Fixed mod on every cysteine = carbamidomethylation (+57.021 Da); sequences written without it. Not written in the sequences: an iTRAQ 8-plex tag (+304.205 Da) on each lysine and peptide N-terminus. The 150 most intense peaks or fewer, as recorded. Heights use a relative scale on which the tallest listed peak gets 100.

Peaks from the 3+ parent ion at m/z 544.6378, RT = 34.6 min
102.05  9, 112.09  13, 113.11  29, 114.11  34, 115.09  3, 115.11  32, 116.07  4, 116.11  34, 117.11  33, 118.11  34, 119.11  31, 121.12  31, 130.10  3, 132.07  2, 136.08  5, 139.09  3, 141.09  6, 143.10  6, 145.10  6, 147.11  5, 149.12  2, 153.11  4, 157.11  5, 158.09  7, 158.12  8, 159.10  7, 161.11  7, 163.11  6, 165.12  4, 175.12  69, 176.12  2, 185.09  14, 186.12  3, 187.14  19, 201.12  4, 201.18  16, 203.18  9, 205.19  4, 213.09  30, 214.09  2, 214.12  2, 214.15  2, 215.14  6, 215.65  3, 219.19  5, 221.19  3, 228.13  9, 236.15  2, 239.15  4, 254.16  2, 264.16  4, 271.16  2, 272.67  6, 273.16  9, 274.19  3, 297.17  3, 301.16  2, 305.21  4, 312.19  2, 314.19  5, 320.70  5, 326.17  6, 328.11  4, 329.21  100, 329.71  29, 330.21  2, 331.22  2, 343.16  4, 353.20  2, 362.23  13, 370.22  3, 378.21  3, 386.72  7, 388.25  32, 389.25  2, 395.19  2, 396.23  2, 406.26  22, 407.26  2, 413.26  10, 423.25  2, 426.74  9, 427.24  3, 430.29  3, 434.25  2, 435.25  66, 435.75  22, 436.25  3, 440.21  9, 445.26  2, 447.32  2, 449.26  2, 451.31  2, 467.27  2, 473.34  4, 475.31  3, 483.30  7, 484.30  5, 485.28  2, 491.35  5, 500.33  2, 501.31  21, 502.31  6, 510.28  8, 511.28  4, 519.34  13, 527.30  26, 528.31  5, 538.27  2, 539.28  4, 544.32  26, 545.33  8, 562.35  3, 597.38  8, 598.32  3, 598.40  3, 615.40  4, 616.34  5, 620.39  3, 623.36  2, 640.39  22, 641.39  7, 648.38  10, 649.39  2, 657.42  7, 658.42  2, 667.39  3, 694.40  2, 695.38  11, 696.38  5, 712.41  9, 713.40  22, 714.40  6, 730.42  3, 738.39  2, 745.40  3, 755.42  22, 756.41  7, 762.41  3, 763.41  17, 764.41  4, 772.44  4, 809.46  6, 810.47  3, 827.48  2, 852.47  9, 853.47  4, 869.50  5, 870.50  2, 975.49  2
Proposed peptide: TLEDPDLNVRR, 0.99
Modified residues: only the fixed ones
Formula: C62[13C]7H118N21[15N]O23
Monoisotopic mass: 1630.8945 Da
Matched intensity: 69%
Bond coverage: 9 of 10
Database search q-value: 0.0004
Matched peaks: 102.05 = imm(E), 112.09 = imm(R-NH3), 113.11 = tag reporter, 114.11 = tag reporter, 115.11 = tag reporter, 116.11 = tag reporter, 117.11 = tag reporter, 118.11 = tag reporter, 119.11 = tag reporter, 121.12 = tag reporter, 157.11 = y1-H2O, 158.09 = y1-NH3, 175.12 = y1, 176.12 = y1+i, 185.09 = internal-DP-CO, 186.12 = internal-NV-CO, 213.09 = internal-DP, 214.09 = internal-DP+i, 214.12 = internal-NV, 215.65 = y3^2, 228.13 = internal-LN, 264.16 = y4-NH3^2, 272.67 = y4^2, 305.21 = intact tag, 314.19 = y2-NH3, 320.70 = y5-NH3^2, 326.17 = internal-PDL, 328.11 = internal-DPD, 329.21 = y5^2, 329.71 = y5^2+i, 330.21 = y5^2+2i, 343.16 = internal-DLN, 370.22 = internal-NVR, 378.21 = y6-NH3^2, 386.72 = y6^2, 406.26 = b1, 407.26 = b1+i, 413.26 = y3-NH3, 426.74 = y7-NH3^2, 427.24 = y7-NH3^2+i, 430.29 = y3, 435.25 = y7^2, 435.75 = y7^2+i, 436.25 = y7^2+2i, 440.21 = internal-PDLN, 483.30 = internal-LNVR, 491.35 = a2, 519.34 = b2, 527.30 = y4-NH3, 528.31 = y4-NH3+i, 539.28 = internal-PDLNV, 620.39 = a3, 640.39 = y5-NH3, 641.39 = y5-NH3+i, 648.38 = b3, 649.39 = b3+i, 657.42 = y5, 658.42 = y5+i, 695.38 = internal-PDLNVR, 696.38 = internal-PDLNVR+i, 745.40 = b4-H2O, 755.42 = y6-NH3, 756.41 = y6-NH3+i, 763.41 = b4, 764.41 = b4+i, 772.44 = y6, 852.47 = y7-NH3, 853.47 = y7-NH3+i, 869.50 = y7, 870.50 = y7+i, 975.49 = b6

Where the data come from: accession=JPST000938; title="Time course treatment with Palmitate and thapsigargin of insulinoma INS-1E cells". Sample origin: Rattus rattus. The sample: material: INS-1E insulinoma cells; strain: INS-1E. Digestion enzyme: trypsin. Instrument used: LTQ Orbitrap Velos. Fragmentation used: HCD.